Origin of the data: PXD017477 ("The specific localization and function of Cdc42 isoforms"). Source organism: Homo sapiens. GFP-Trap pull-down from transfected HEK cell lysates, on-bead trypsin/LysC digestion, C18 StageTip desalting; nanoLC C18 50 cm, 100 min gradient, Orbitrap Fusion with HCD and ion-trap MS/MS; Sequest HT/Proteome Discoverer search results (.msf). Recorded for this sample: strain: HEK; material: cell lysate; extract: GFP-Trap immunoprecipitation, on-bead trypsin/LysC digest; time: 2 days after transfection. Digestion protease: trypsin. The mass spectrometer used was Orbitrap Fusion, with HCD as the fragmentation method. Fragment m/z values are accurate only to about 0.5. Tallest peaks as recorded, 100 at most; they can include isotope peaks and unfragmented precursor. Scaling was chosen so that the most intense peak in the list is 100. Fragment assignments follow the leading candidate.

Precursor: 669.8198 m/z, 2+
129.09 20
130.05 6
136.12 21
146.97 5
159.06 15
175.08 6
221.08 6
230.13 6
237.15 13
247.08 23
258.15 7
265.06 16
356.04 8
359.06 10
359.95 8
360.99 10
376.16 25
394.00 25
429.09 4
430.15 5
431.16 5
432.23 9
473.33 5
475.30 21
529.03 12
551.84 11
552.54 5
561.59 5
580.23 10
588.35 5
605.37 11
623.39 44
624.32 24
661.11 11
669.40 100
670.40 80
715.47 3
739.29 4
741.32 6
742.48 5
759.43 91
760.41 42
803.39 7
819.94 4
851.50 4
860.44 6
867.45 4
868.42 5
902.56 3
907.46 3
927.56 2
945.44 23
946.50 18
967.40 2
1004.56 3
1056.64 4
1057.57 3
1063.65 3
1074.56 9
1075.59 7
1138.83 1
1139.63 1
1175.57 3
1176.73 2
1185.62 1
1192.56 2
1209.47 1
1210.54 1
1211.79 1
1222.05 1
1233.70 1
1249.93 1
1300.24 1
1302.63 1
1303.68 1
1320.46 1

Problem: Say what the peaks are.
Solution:
y6: 759.43
y6 13C: 760.41
b3: 394.00
b3-H2O: 376.16
y7: 945.44
b2-H2O: 247.08
y1-H2O: 129.09
b2: 265.06
Imm-W: 159.06
a2: 237.15
precursor-H2O++: 661.11
b4: 580.23
y8: 1074.56
y3: 432.23
y2-H2O: 258.15
y8 13C: 1075.59
y6-H2O: 741.32
y7++: 473.33
y1: 146.97
y8-H2O: 1056.64
b8: 1063.65
b7: 907.46
b9: 1192.56

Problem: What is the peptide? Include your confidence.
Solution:
  YTEWPTEREK [99%]

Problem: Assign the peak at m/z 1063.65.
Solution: m/z: 1063.65 | Ion: b8 | Description: the first 8 residues (YTEWPTER), charge 1+

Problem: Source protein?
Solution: Rho guanine nucleotide exchange factor 12 (ARHGEF12, Q9NZN5), residues 950 to 959.

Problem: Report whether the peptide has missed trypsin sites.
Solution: 1: after R8.